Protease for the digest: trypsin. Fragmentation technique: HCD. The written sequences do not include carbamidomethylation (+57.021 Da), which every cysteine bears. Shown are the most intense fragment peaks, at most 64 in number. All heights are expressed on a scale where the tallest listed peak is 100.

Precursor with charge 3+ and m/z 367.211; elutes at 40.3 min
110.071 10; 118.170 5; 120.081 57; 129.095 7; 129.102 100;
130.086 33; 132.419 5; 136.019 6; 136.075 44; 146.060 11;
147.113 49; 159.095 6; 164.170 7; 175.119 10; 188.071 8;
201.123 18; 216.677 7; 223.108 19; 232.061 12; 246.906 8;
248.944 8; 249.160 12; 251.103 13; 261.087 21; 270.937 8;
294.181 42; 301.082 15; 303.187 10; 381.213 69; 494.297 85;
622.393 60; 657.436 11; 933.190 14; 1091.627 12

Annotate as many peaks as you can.
y1+	147.113
y2+	294.181
y3+	381.213
y4+	494.297
y5+	622.393
y1-H2O+	129.102
y1-NH3+	130.086
y5-NH3++	303.187
int(LS)	201.123
int(SY-CO)	223.108
int(SY)	251.103
Imm-F	120.081
Imm-Y	136.075

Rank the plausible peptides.
1) NSYIKLSFK | 0.99